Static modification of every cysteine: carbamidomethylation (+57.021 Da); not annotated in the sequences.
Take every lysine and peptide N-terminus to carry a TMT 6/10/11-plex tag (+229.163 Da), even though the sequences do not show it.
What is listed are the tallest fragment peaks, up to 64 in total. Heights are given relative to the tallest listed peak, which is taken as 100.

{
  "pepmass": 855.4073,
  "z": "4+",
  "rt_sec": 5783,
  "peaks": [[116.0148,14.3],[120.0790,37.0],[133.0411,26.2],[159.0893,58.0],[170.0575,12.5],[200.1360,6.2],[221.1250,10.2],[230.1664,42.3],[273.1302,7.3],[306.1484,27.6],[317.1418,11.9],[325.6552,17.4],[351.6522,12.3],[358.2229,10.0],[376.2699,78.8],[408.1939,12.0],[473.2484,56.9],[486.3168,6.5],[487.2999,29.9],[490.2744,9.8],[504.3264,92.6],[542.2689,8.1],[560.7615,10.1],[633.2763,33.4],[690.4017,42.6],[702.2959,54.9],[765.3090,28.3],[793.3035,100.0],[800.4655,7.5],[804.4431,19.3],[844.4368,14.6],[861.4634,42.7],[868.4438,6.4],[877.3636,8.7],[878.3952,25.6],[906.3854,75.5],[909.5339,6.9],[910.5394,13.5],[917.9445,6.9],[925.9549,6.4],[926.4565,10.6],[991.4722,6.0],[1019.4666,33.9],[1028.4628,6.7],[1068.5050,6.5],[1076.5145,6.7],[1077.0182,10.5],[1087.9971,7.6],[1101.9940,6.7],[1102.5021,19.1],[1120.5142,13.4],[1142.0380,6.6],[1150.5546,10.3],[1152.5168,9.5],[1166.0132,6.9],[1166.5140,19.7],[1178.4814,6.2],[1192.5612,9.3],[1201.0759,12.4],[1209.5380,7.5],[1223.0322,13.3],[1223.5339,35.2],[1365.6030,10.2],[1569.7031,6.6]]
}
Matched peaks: {"376.2699": "y1 +K", "504.3264": "y2 +Q", "690.4017": "y3 +W", "804.4431": "y4 +N", "861.4634": "y5 +G", "868.4438": "y12^2+", "925.9549": "y13^2+ +D", "1076.5145": "y16^2+ +SVD", "358.2229": "b2 +GA", "473.2484": "b3 +D", "633.2763": "b4 +C", "793.3035": "b5 +C", "906.3854": "b6 +L", "1019.4666": "b7 +L", "1120.5142": "b8 +T", "1166.0132": "b18^2+", "1223.0322": "b19^2+ +N", "486.3168": "y2-H2O", "487.2999": "y2-NH3", "844.4368": "y5-NH3", "1102.5021": "b8-H2O", "765.3090": "a5", "878.3952": "a6", "991.4722": "a7", "120.0790": "immonium F", "133.0411": "immonium C(cam)", "159.0893": "immonium W", "230.1664": "tag ion", "926.4565": "y13^2+ M+1", "1077.0182": "y16^2+ M+1", "1223.5339": "b19^2+ M+1"}
Proposed sequence: GADCCLLTFSVDDRQSFENLGNWQK
Match confidence: 99%
Formula: C142[13C]8H230N38[15N]2O47S2
Theoretical neutral mass: 3417.6488 Da
Precursor mass error: -14.2 ppm
Share of listed intensity explained: 72%
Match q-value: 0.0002
Source protein: Ras-related protein Rab-9B (Rab9b, Q8BHH2)
Protein's organism: Mus musculus
Order not shown by the fragments: G1-A2, S10-D12, R14-E18

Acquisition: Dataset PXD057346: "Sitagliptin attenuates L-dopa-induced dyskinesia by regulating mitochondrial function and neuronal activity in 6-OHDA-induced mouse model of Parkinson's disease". Organism(s): Mus musculus. The sample: run type: fraction series; material: striatum; mixed conditions: vehicle + L-dopa and sitagliptin + L-dopa; fraction: fraction 05. Cleavage enzyme: trypsin. Instrument: Orbitrap Exploris 240; fragmentation: HCD.